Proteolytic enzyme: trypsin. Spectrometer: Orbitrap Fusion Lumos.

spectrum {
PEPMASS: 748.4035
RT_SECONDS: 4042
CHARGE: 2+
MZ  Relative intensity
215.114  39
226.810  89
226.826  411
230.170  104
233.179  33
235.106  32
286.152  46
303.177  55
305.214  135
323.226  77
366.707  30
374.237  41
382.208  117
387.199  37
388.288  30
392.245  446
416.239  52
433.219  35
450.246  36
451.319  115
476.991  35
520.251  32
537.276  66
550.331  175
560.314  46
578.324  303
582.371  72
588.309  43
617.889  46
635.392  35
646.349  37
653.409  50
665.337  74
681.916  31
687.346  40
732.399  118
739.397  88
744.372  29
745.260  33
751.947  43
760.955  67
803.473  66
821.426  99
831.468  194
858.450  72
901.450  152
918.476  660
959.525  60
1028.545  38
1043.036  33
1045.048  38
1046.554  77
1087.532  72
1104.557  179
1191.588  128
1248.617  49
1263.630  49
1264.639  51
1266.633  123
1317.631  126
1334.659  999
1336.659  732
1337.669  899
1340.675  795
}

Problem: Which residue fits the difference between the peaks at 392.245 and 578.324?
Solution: Spacing 186.079 -> tryptophan (W), residue mass 186.079.

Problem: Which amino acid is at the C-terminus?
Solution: Arginine, R.

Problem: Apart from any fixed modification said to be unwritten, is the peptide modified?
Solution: Yes, the peptide is modified: a TMTpro tag on the N-terminus.

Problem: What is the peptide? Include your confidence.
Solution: [+304.2071]-SWPGVQSFAGR (very strong, 99%)

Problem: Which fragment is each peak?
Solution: 918.476 is y9, 392.245 is b1, 578.324 is b2, 831.468 is b5, 1104.557 is y10, 550.331 is a2, 901.450 is y9-NH3, 305.214 is intact tag, 732.399 is b4, 382.208 is internal PGVQ, 821.426 is y8, 739.397 is parent-H2O^2, 1046.554 is b7, 665.337 is y6, 1087.532 is y10-NH3, 803.473 is a5, 537.276 is y5, 959.525 is b6, 303.177 is y3, 560.314 is b2-H2O, 286.152 is y3-NH3, 215.114 is y2-NH3, 1028.545 is b7-H2O, 450.246 is y4, 433.219 is y4-NH3, 520.251 is y5-NH3

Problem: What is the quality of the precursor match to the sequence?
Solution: The deviation from the calculated m/z of 748.4025 is +1.4 ppm.

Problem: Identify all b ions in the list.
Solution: b1, b2, b4, b5, b6 and b7.

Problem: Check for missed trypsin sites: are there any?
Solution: No site was missed.